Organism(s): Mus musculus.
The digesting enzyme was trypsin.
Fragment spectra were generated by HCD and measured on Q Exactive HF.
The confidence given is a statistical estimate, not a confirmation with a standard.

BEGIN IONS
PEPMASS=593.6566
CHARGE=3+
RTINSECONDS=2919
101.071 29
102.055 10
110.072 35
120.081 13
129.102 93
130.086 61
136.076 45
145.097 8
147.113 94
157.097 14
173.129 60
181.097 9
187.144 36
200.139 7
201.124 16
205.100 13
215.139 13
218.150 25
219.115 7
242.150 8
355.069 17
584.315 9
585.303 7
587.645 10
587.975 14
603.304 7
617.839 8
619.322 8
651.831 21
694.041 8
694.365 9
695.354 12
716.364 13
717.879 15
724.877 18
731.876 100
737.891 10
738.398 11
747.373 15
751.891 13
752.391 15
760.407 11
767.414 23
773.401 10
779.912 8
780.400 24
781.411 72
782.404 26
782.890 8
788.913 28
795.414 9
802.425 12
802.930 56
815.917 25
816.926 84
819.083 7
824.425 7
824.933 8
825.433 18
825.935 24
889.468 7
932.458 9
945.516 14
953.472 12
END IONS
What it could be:
* LRDYAQLGPRYEVAK (90%)
Modifications: none; Chemical formula: C80H127N23O23; Calculated mass: 1777.9475 Da; Precursor error: +0.3 ppm; Matched intensity: 47%; Bond coverage: 5 of 14; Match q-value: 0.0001; Protein: WASH complex subunit 5 (Washc5, Q8C2E7); Organism: Mus musculus; Observed mass: 1777.948 Da; Order taken from the database: L1-A5, L7-E12
Fragment annotation:
147.11,y1
218.15,y2
619.32,b5
747.37,b6
731.88,b12²⁺
781.41,b13²⁺
816.93,b14²⁺
129.10,y1-H2O
130.09,y1-NH3
200.14,y2-H2O
201.12,y2-NH3
824.93,y14-NH3²⁺
587.98,parent-NH3³⁺
101.07,immonium Q
102.06,immonium E
136.08,immonium Y